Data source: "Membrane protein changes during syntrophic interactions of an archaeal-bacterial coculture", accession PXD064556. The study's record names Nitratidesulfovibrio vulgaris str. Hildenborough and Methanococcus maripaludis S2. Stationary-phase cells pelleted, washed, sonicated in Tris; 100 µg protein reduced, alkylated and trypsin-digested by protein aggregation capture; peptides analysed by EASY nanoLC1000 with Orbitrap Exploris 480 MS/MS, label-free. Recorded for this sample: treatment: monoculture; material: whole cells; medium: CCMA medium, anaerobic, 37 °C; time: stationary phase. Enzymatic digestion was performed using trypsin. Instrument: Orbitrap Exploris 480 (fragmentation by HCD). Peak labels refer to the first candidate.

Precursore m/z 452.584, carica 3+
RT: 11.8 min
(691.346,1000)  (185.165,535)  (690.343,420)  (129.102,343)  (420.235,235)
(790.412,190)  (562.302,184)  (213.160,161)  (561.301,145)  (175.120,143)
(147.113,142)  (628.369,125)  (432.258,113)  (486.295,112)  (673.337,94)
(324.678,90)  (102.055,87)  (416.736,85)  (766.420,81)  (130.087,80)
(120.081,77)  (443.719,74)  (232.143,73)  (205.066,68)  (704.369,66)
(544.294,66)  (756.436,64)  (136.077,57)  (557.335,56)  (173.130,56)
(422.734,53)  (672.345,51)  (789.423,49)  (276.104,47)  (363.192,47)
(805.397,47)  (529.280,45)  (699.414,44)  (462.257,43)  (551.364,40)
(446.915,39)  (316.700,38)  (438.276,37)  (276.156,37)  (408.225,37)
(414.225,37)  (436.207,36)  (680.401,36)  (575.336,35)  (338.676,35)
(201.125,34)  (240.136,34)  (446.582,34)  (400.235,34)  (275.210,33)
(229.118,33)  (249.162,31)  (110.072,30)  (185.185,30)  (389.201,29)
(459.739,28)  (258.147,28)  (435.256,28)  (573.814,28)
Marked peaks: {"y1-H2O": 129.102, "y1": 147.113, "imm(E)": 102.055, "y1-NH3": 130.087, "imm(F)": 120.081, "imm(Y)": 136.077, "b6": 805.397, "b4": 529.280, "y4": 551.364, "p-NH3³⁺": 446.915, "y3": 438.276, "y5": 680.401, "b5²⁺": 338.676, "p-H2O³⁺": 446.582, "b3": 400.235, "y2": 275.210, "b7²⁺": 459.739}
Rank 1: RKDEFELYKK - fairly high
Formula: C62H98N16O18
Monoisotopic mass: 1354.7245 Da
Intensity explained: 19%
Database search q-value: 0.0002
Protein: Phosphoadenosine phosphosulphate reductase domain-containing protein (MMP1232, Q6LXW4)
Protein's organism: Methanococcus maripaludis
Neutral mass: 1354.730 Da